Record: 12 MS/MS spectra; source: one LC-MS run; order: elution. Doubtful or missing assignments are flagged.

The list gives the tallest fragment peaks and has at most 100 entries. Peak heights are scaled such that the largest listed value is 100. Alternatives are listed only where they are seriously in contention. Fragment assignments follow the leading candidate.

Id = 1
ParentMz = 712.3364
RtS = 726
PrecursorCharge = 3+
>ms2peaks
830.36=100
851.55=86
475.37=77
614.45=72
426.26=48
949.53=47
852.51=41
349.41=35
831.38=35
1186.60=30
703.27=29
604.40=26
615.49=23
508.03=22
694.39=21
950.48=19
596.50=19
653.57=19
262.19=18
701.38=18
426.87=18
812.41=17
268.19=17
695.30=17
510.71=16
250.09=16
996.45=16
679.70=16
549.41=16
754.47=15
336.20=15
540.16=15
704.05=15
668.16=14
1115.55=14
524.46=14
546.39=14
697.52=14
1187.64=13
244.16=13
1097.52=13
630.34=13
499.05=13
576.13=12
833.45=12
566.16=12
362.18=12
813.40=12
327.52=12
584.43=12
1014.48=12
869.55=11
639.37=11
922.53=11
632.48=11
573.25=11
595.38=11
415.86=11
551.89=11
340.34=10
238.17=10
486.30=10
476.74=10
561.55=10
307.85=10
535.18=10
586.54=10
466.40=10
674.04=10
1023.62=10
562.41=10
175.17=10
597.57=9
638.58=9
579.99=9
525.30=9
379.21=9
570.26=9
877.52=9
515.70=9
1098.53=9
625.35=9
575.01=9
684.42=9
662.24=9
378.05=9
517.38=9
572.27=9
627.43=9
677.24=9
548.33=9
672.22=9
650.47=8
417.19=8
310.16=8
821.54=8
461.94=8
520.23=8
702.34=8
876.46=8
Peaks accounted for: 517.38 = y4 | 614.45 = y5 +P | 852.51 = y7 +GT(+79.97) | 949.53 = y8 +P | 475.37 = y8++ | 561.55 = y10++ +TA | 653.57 = y12++ +PS | 630.34 = b5 | 701.38 = b6 +A | 830.36 = b7 +E | 415.86 = b7++ | 1014.48 = b9 +PS | 508.03 = b9++ | 1115.55 = b10 +T | 1186.60 = b11 +A | 697.52 = y6-H3PO4 | 349.41 = y6-H3PO4++ | 754.47 = y7-H3PO4 | 851.55 = y8-H3PO4 | 426.26 = y8-H3PO4++ | 1023.62 = y10-H3PO4 | 812.41 = b7-H2O | 615.49 = y5 M+1 | 702.34 = b6 M+1 | 831.38 = b7 M+1 | 950.48 = y8 M+1 | 1187.64 = b11 M+1
Best candidate: KENEEAEPSTAPGT(+79.97)PTLRK
Estimated probability: 0.70
Also possible: KENEEAEPSTAPGTPT(+79.97)LRK, probability 0.05

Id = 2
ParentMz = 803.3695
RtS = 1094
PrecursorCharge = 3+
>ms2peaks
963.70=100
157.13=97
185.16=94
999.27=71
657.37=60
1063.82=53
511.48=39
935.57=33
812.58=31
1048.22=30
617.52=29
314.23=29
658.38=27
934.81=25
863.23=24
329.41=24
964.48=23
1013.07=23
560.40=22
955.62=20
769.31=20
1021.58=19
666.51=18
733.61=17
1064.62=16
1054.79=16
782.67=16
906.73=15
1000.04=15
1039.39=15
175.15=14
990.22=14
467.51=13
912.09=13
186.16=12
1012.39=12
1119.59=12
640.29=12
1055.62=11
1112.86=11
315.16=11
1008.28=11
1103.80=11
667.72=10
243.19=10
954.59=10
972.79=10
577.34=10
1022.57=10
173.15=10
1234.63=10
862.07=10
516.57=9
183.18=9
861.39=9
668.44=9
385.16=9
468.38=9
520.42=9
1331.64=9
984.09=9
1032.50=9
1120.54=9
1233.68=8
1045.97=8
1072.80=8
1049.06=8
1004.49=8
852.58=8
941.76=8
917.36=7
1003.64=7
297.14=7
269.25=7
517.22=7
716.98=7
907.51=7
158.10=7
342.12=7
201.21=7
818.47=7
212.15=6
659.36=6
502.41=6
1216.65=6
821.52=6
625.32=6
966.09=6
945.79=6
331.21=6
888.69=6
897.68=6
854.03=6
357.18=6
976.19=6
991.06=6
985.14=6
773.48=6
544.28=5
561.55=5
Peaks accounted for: 175.15 = y1 +R | 331.21 = y2 +R | 560.40 = y4 +TQ | 657.37 = y5 +P | 329.41 = y5++ | 935.57 = y7 +PT(+79.97) | 1032.50 = y8 +P | 1119.59 = y9 +S | 1234.63 = y10 +D | 1331.64 = y11 +P | 666.51 = y11++ | 716.98 = y12++ +T | 782.67 = y13++ +M | 861.39 = y15++ +SA | 912.09 = y16++ +T | 955.62 = y17++ +S | 984.09 = y18++ +G | 1012.39 = y19++ +G | 1048.22 = y20++ +A | 1112.86 = y21++ +E | 185.16 = b2 +AL | 314.23 = b3 +E | 385.16 = b4 +A | 1021.58 = y9-H3PO4 | 511.48 = y9-H3PO4++ | 1216.65 = y10-H2O | 1233.68 = y11-H3PO4 | 617.52 = y11-H3PO4++ | 733.61 = y13-H3PO4++ | 773.48 = y13-H2O++ | 812.58 = y15-H3PO4++ | 852.58 = y15-H2O++ | 906.73 = y17-H3PO4++ | 963.70 = y19-H3PO4++ | 1003.64 = y19-H2O++ | 999.27 = y20-H3PO4++ | 1063.82 = y21-H3PO4++ | 157.13 = a2 or y1-H2O | 561.55 = y4 M+1 | 658.38 = y5 M+1 | 1022.57 = y9-H3PO4 M+1 | 1120.54 = y9 M+1
Best candidate: ALEAGGSTSAMTPDSPPT(+79.97)PTQRR
Estimated probability: 0.80
Also possible: ALEAGGSTSAMTPDS(+79.97)PPTPTQRR, probability 0.10

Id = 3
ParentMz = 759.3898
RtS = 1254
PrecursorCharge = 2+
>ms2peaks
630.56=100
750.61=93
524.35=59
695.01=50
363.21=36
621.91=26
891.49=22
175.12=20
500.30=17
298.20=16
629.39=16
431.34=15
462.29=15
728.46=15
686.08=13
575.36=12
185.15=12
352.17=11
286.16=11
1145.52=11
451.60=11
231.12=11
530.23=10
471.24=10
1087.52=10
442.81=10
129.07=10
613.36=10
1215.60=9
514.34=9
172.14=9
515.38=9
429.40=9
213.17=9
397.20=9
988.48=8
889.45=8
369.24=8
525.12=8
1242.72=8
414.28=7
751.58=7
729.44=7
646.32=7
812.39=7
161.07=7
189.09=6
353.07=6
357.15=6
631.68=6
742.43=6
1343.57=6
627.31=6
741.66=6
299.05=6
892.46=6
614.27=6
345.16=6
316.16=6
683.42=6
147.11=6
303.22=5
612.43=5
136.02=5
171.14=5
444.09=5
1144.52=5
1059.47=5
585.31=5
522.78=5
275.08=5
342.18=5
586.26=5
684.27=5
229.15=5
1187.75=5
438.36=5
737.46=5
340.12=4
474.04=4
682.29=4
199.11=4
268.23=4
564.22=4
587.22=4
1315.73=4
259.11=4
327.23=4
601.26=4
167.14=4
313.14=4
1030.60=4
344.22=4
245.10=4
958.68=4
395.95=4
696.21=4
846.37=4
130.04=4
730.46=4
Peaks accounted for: 175.12 = y1 +R | 303.22 = y2 +Q | 431.34 = y4 +GA | 530.23 = y5 +V | 629.39 = y6 +V | 728.46 = y7 +V | 891.49 = y8 +Y | 524.35 = y9++ +R | 630.56 = y11++ +PD | 695.01 = y12++ +E | 259.11 = b2 +EE | 471.24 = b4 +PD | 627.31 = b5 +R | 889.45 = b7 +YV | 988.48 = b8 +V | 1087.52 = b9 +V | 1144.52 = b10 +G | 1215.60 = b11 +A | 1343.57 = b12 +Q | 286.16 = y2-NH3 | 357.15 = y3-NH3 | 414.28 = y4-NH3 | 612.43 = y6-NH3 | 1030.60 = y9-NH3 | 1145.52 = y10-NH3 | 1242.72 = y11-NH3 | 686.08 = y12-H2O++ | 231.12 = a2 | 750.61 = precursor-H2O++ | 136.02 = Imm-Y | 729.44 = y7 M+1 | 892.46 = y8 M+1
Best candidate: EEPDRYVVVGAQR
Estimated probability: 0.99

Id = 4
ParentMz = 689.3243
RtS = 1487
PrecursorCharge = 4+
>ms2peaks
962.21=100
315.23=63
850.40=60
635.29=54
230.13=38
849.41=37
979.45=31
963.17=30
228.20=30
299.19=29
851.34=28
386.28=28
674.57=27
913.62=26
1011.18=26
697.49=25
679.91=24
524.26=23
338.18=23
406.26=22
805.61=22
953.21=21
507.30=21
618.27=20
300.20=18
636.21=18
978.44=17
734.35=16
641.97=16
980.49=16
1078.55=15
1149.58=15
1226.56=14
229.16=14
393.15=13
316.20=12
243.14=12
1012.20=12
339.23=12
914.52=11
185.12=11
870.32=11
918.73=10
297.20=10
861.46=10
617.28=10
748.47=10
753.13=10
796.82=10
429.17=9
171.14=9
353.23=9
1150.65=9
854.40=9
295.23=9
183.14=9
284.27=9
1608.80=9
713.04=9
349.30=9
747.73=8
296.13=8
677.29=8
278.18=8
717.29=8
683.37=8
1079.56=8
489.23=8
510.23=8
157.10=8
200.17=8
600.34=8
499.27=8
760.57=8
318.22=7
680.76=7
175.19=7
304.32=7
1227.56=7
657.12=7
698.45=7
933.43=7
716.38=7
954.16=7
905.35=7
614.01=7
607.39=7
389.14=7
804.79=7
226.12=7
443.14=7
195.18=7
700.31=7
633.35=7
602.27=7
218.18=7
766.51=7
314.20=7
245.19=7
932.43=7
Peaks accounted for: 218.18 = y2 +AK | 315.23 = y3 +P | 386.28 = y4 +A | 499.27 = y5 +L | 600.34 = y6 +T | 697.49 = y7 +P | 349.30 = y7++ | 796.82 = y14++ | 854.40 = y15++ +D | 1011.18 = y18++ +PSE | 230.13 = b2 +TQ | 393.15 = b3 +Y | 507.30 = b4 +N | 635.29 = b5 +Q | 734.35 = b6 +V | 200.17 = y2-H2O | 297.20 = y3-H2O | 766.51 = y8-H3PO4 | 805.61 = y15-H3PO4++ | 913.62 = y17-H3PO4++ | 489.23 = b4-H2O | 617.28 = b5-H2O | 618.27 = b5-NH3 | 716.38 = b6-H2O | 674.57 = y13-H3PO4++ or y18+++ | 962.21 = y18-H3PO4++ or y17++ | 636.21 = b5 M+1 | 698.45 = y7 M+1
Best candidate: TQYNQVPSEDFERAPQS(+79.97)PTLAPAK
Estimated probability: 0.90

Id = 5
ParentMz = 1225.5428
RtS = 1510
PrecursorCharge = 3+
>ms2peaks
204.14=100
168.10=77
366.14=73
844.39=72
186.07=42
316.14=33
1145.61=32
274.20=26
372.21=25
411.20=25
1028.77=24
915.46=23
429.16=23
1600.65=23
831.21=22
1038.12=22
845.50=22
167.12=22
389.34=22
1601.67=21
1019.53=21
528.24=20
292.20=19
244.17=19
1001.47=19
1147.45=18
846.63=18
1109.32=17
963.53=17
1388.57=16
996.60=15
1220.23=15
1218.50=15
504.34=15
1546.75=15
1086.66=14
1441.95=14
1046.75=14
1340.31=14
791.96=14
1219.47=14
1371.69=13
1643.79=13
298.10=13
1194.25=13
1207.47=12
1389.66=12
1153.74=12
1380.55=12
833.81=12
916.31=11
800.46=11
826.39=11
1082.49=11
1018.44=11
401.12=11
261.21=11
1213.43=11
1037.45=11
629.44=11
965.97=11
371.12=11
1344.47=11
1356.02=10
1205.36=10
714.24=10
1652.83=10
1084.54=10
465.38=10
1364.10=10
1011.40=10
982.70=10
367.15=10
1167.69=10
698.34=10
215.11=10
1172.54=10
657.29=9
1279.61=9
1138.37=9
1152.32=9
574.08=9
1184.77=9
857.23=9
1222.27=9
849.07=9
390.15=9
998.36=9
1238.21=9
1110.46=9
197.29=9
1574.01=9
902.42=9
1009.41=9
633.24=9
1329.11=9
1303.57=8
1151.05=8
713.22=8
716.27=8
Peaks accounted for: 204.14 = y2 +GK | 261.21 = y3 +G | 389.34 = y4 +Q | 504.34 = y5 +D | 633.24 = y6 +E | 844.39 = y8 +PN | 915.46 = y9 +A | 1018.44 = y10 +C | 1147.45 = y11 +E | 1218.50 = y12 +A | 1388.57 = y14 +GL | 1600.65 = y16 +PD | 1574.01 = y30++ | 316.14 = b3 +EAD | 429.16 = b4 +L | 528.24 = b5 +V | 629.44 = b6 +T | 366.14 = b7++ +T | 996.60 = b9 +HE | 1303.57 = b12 +LGH | 1037.45 = b19++ | 186.07 = y2-H2O | 244.17 = y3-NH3 | 372.21 = y4-NH3 | 826.39 = y8-H2O | 298.10 = b3-H2O | 411.20 = b4-H2O | 1546.75 = b14-H2O | 902.42 = b17-H2O++ | 845.50 = y8 M+1 | 916.31 = y9 M+1 | 1219.47 = y12 M+1 | 1389.66 = y14 M+1 | 1601.67 = y16 M+1
Best candidate: EADLVTTHELGHNFGAEHDPDGLAECAPNEDQGGK at M+1
Estimated probability: 0.55
Also possible: EADLVTTHELGHN(+0.98)FGAEHDPDGLAECAPNEDQGGK, probability 0.45

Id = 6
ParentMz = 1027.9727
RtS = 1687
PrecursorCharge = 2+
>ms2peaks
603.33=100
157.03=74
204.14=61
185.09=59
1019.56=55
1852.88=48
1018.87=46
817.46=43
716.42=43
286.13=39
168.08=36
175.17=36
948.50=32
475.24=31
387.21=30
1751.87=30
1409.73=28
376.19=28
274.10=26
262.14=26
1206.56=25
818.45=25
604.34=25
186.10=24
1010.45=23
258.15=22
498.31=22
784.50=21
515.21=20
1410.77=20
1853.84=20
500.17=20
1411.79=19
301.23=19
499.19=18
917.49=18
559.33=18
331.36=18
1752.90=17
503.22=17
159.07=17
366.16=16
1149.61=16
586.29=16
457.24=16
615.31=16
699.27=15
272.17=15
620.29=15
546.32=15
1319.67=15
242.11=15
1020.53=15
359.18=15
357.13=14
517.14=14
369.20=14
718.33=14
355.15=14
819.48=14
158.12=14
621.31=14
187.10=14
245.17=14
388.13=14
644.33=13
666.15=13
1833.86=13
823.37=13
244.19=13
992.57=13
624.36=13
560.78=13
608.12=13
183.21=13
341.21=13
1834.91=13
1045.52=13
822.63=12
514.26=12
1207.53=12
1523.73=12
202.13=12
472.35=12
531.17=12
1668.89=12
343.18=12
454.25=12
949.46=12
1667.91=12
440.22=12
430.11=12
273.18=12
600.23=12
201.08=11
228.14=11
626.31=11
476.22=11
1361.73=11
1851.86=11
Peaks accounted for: 175.17 = y1 +R | 262.14 = y2 +S | 917.49 = y9 | 1149.61 = y11 +CE | 272.17 = b2 +RD | 387.21 = b3 +D | 531.17 = b5 +SG | 644.33 = b6 +I | 157.03 = y1-H2O | 245.17 = y2-NH3 | 615.31 = y6-NH3 | 369.20 = b3-H2O | 457.24 = b4-NH3 | 514.26 = b5-NH3 | 626.31 = b6-H2O | 359.18 = a3 | 244.19 = a2 or y2-H2O | 503.22 = y5 or a5 | 1018.87 = precursor-H2O++
Best candidate: RDDSGIYVCEGIN(+0.98)EAGISR
Estimated probability: 0.35

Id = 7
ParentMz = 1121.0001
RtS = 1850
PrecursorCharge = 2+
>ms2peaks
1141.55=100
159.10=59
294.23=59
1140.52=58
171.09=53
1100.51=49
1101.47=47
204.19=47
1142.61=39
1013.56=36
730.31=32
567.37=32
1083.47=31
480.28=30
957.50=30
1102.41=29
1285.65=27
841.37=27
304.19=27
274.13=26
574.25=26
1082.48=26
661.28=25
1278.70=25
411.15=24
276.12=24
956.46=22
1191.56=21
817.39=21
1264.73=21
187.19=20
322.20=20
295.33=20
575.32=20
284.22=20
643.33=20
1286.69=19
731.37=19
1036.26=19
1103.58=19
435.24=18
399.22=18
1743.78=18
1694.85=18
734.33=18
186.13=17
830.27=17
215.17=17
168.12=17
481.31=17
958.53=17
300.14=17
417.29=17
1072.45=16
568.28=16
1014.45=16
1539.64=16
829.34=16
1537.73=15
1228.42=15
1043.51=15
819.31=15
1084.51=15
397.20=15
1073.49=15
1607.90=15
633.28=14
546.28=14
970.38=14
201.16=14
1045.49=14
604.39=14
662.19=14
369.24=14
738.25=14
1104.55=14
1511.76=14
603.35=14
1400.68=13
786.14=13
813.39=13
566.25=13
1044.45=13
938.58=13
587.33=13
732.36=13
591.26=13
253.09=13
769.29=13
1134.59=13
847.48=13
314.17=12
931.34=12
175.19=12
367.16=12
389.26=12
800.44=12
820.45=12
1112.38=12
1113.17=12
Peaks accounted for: 294.23 = y2 +FK | 480.28 = y3 +W | 567.37 = y4 +S | 730.31 = y5 +Y | 1043.51 = y8 +PSE | 1140.52 = y9 +P | 171.09 = b2 +AV | 284.22 = b3 +L | 575.32 = b6 +TCS | 841.37 = b8 +EH | 956.46 = b9 +D | 1013.56 = b10 +G | 1100.51 = b11 +S | 367.16 = b4-H2O | 1082.48 = b11-H2O | 813.39 = a8 | 1072.45 = a11 | 159.10 = Imm-W | 568.28 = y4 M+1 | 731.37 = y5 M+1 | 1014.45 = b10 M+1
Best candidate: AVLTCSEHDGSPPSEYSWFK at M+1
Estimated probability: 0.99

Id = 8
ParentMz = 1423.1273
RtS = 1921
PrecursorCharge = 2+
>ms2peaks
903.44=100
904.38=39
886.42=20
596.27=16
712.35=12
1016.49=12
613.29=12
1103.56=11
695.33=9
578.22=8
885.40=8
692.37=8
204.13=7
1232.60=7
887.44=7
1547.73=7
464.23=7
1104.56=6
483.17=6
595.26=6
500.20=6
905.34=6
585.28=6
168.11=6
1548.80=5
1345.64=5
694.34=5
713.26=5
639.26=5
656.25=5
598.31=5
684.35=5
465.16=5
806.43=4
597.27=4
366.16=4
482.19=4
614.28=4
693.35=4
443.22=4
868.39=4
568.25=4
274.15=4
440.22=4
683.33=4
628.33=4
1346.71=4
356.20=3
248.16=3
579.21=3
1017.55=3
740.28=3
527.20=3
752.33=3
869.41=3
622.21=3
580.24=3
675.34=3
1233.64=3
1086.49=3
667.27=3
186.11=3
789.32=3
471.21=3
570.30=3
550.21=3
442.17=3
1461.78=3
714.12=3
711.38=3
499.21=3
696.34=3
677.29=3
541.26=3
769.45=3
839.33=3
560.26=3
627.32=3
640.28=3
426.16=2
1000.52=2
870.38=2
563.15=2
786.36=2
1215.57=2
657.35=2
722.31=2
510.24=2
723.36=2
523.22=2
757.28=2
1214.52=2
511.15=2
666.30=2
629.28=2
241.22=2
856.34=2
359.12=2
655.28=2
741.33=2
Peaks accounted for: 248.16 = y2 +TK | 464.23 = y4 +SE | 578.22 = y5 +N | 692.37 = y6 +N | 806.43 = y7 +N | 903.44 = y8 +P | 1016.49 = y9 +L | 1103.56 = y10 +S | 1232.60 = y11 +E | 1345.64 = y12 +L | 1547.73 = y14 +SD | 541.26 = b5 | 598.31 = b6 +G | 711.38 = b7 +L | 560.26 = y5-H2O | 675.34 = y6-NH3 | 789.32 = y7-NH3 | 885.40 = y8-H2O | 886.42 = y8-NH3 | 1086.49 = y10-NH3 | 1215.57 = y11-NH3 | 241.22 = b3-H3PO4 | 356.20 = b4-H3PO4 | 443.22 = b5-H3PO4 | 523.22 = b5-H2O | 500.20 = b6-H3PO4 | 613.29 = b7-H3PO4 | 712.35 = b8-H3PO4 | 769.45 = b9-H3PO4 | 856.34 = b10-H3PO4 | 1000.52 = b12-H3PO4 | 426.16 = a4 | 683.33 = a7 | 839.33 = a9 | 579.21 = y5 M+1 | 614.28 = b7-H3PO4 M+1 | 713.26 = b8-H3PO4 M+1 | 887.44 = y8-NH3 M+1 | 904.38 = y8 M+1 | 1017.55 = y9 M+1 | 1104.56 = y10 M+1 | 1233.64 = y11 M+1 | 1346.71 = y12 M+1 | 1548.80 = y14 M+1
Best candidate: NGS(+79.97)DSGLVGSGSSISDLESLPNNNSETK
Estimated probability: 0.75
Also possible: NGSDS(+79.97)GLVGSGSSISDLESLPNNNSETK, probability 0.20

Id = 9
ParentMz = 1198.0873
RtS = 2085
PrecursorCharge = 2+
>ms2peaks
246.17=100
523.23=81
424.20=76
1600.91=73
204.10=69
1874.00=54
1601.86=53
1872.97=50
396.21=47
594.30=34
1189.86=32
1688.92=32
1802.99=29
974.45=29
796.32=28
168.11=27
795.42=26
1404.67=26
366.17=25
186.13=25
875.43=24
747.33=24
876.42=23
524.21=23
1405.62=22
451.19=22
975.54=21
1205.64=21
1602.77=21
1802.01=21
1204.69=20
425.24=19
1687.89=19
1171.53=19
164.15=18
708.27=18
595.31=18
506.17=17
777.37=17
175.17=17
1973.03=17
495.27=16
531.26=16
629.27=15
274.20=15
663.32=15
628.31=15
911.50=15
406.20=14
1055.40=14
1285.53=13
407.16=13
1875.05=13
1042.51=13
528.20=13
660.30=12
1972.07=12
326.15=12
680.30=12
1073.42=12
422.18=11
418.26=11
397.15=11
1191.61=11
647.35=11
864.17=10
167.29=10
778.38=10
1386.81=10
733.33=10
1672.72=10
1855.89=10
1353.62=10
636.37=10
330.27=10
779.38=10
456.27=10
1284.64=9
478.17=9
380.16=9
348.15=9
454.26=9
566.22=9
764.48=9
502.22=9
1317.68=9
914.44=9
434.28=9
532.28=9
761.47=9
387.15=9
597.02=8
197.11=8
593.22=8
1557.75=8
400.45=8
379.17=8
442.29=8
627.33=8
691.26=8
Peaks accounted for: 175.17 = y1 +R | 246.17 = y2 +A | 418.26 = y4 +GD | 531.26 = y5 +I | 660.30 = y6 +E | 747.33 = y7 +S | 875.43 = y8 +Q | 1204.69 = y11 +MVV | 1317.68 = y12 +I | 1600.91 = y15 +PVS | 1687.89 = y16 +S | 1802.01 = y17 +N | 1872.97 = y18 +A | 1972.07 = y19 +V | 424.20 = b4 | 523.23 = b5 +V | 594.30 = b6 +A | 708.27 = b7 +N | 795.42 = b8 +S | 1191.61 = b12 | 1855.89 = y18-NH3 | 406.20 = b4-H2O | 506.17 = b5-NH3 | 691.26 = b7-NH3 | 777.37 = b8-H2O | 396.21 = a4 | 495.27 = a5 | 566.22 = a6 | 680.30 = a7 | 974.45 = b10-NH3 or y9 | 1404.67 = y13 or b14-NH3 | 425.24 = b4 M+1 | 524.21 = b5 M+1 | 1601.86 = y15 M+1 | 1874.00 = y18 M+1 | 1973.03 = y19 M+1
Best candidate: N(+0.98)GNHVANSPVSIMVVQSEIGDAR
Estimated probability: 0.50
Also possible: NGN(+0.98)HVANSPVSIMVVQSEIGDAR, probability 0.35

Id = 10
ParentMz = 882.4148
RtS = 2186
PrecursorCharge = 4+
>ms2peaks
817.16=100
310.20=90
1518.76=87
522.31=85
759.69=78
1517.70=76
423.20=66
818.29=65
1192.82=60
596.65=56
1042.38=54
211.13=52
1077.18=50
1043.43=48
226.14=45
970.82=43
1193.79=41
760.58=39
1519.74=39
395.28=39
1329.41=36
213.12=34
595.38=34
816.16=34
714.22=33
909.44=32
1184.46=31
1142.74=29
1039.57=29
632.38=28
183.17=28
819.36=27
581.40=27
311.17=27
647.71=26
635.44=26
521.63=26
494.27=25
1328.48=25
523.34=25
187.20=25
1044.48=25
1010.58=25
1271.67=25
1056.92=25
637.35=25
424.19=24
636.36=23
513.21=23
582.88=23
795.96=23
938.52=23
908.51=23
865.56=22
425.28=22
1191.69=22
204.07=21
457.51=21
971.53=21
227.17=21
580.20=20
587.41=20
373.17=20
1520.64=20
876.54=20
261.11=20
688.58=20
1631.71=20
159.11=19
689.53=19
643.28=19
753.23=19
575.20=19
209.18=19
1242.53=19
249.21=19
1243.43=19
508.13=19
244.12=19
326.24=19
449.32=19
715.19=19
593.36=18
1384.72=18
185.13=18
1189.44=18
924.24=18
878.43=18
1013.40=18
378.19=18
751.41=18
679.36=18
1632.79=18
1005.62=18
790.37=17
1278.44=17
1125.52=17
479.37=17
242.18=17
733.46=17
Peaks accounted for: 204.07 = y2 +GK | 479.37 = y4 +FQ | 580.20 = y5 +T | 679.36 = y6 +V | 909.44 = y8 +TE | 1517.70 = y13 | 759.69 = y13++ | 816.16 = y14++ +I | 865.56 = y15++ +V | 970.82 = y17++ +PL | 1242.53 = y22++ | 209.18 = b2 +AH | 714.22 = b6 | 817.16 = b7 +C | 1042.38 = b9 +PQ | 521.63 = b9++ | 1189.44 = b10 +F | 595.38 = b10++ | 790.37 = y7-H2O | 1271.67 = y11-H2O | 715.19 = b6 M+1 | 818.29 = b7 M+1 | 1518.76 = y13 M+1
Best candidate: AHM(+15.99)EDNCPQFLAPDPLVIPMNHETEVTFQGK at M+2
Estimated probability: 0.80
Also possible: AHM(+15.99)EDNCPQFLAPDPLVIPMN(+0.98)HETEVTFQGK at M+1, probability 0.15

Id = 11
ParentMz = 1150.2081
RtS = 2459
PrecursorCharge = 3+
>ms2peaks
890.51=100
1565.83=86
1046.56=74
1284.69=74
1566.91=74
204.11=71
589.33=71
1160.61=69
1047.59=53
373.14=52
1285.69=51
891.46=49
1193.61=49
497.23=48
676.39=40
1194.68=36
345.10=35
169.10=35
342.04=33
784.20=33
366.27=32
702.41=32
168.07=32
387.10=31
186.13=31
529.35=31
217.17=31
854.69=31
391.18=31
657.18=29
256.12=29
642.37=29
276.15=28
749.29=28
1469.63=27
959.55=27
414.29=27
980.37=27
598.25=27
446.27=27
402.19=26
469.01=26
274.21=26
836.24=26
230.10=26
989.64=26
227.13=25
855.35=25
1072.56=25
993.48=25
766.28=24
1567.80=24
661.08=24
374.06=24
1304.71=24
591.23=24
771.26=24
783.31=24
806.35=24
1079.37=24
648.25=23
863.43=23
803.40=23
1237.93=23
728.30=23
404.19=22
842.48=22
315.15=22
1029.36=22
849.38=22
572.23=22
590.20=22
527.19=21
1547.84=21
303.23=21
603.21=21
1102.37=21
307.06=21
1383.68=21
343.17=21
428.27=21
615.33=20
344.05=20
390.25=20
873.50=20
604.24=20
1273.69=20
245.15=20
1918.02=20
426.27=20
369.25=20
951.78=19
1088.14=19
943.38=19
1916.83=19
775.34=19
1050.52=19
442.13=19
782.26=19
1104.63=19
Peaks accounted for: 276.15 = y2 +EK | 404.19 = y3 +Q | 589.33 = y5 +GQ | 702.41 = y6 +L | 803.40 = y7 +T | 890.51 = y8 +S | 989.64 = y9 +V | 1046.56 = y10 +G | 1193.61 = y11 +F | 1565.83 = y14 +PFQ | 230.10 = b2 +ND | 766.28 = b6 | 1469.63 = b14 | 873.50 = y8-NH3 | 1547.84 = y14-H2O | 749.29 = b6-NH3 | 806.35 = b7-NH3 | 980.37 = b9-NH3 | 590.20 = y5 M+1 | 891.46 = y8 M+1 | 1047.59 = y10 M+1 | 1194.68 = y11 M+1 | 1566.91 = y14 M+1
Best candidate: NDNFQFGSSSGLTNPASSAPFQFGVSTLGQQEK at M+1
Estimated probability: 0.85

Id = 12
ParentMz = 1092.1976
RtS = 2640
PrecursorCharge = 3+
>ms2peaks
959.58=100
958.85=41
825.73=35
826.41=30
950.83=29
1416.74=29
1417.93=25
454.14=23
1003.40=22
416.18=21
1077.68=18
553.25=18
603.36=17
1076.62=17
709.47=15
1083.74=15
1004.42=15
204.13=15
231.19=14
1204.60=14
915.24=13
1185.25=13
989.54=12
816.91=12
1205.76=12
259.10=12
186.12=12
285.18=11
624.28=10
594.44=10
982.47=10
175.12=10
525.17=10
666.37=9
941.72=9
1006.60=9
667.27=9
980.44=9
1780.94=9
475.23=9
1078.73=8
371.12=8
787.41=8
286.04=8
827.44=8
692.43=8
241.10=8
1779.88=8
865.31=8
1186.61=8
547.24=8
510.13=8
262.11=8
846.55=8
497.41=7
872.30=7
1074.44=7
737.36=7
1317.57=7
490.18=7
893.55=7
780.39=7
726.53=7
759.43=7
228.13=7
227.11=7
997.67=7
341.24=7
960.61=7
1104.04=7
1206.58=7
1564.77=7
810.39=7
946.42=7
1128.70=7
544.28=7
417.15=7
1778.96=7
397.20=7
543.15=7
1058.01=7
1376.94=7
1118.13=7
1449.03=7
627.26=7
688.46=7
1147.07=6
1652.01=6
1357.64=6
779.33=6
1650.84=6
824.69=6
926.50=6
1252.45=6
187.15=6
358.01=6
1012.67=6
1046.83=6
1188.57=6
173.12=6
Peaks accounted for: 175.12 = y1 +R | 262.11 = y2 +S | 416.18 = y4 +GP | 553.25 = y5 +H | 666.37 = y6 +L | 779.33 = y7 +L | 1076.62 = y10 +PSL | 603.36 = y11++ +Q(+0.98) | 709.47 = y13++ +PD | 1564.77 = y14 +F | 826.41 = y15++ +S | 259.10 = b2 +EE | 543.15 = b6 | 341.24 = y3-H2O | 1188.57 = y11-NH3 | 1357.64 = y25-H2O++ | 241.10 = b2-H2O | 397.20 = b4-H2O | 454.14 = b5-H2O | 525.17 = b6-H2O | 624.28 = b7-H2O | 787.41 = b8-H2O | 231.19 = a2 | 417.15 = y4 M+1
Best candidate: EEVGGAVYVFMNQAGASFPDQ(+0.98)PSLLLHGPSR
Estimated probability: 0.35

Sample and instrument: Species sampled: Mus musculus. Cell surface proteins biotinylated with Sulfo-NHS-SS-biotin and enriched, then digested; about 1 µg loaded on Evotips and separated on an Evosep One (15 cm column, 44 min) coupled to an Orbitrap Fusion Lumos, positive mode, with ion trap CID MS2. Recorded for this sample: material: pancreatic cancer cells; genotype: wild type (parental); extract: cell surface biotinylation enrichment. Protein digestion was performed with trypsin. Spectra from Orbitrap Fusion Lumos, fragmentation method HCD. Fragment m/z values are accurate only to about 0.5.